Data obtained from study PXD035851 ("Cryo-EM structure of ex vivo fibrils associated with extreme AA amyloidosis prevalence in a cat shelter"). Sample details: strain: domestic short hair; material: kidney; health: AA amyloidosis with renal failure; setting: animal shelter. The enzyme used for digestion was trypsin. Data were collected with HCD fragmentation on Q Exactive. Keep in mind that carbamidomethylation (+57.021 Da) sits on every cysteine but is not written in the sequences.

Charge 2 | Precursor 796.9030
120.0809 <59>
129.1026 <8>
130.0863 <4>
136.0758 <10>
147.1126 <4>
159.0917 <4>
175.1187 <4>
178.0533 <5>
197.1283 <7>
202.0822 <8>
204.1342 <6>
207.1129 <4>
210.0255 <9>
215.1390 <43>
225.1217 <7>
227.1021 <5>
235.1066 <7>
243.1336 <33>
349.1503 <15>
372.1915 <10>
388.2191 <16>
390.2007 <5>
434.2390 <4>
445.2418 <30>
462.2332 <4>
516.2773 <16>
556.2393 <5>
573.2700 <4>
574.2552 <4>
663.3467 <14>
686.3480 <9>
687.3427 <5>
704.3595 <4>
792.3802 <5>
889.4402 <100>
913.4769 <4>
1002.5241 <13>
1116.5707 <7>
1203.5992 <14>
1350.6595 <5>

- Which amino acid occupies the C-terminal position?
  Lysine, i.e. K.

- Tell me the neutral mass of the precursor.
  It comes to 1591.791 Da, via (m/z − 1.00728) × 2.

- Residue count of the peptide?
  15 amino acid residues.

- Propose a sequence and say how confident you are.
  1. ELFSNLPEFAGPSGK [high]

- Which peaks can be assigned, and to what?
  120.0809 Imm-F | 129.1026 y1-H2O | 130.0863 y1-NH3 | 147.1126 y1 | 202.0822 int. SN | 204.1342 y2 | 207.1129 int. FS-CO | 215.1390 a2 | 225.1217 b2-H2O | 227.1021 int. PE | 235.1066 int. FS | 243.1336 b2 | 349.1503 int. FSN | 372.1915 b3-H2O | 388.2191 y4 | 390.2007 b3 | 445.2418 y5 | 462.2332 int. LFSN | 516.2773 y6 | 573.2700 b5-H2O | 574.2552 b5-NH3 | 663.3467 y7 | 686.3480 b6-H2O | 704.3595 b6 | 792.3802 y8 | 889.4402 y9 | 1002.5241 y10 | 1116.5707 y11 | 1203.5992 y12 | 1350.6595 y13

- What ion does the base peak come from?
  At m/z 889.4402: y9, corresponding to the last 9 residues (PEFAGPSGK), charge 1+.

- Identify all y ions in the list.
  y1, y2, y4, y5, y6, y7, y8, y9, y10, y11, y12 and y13.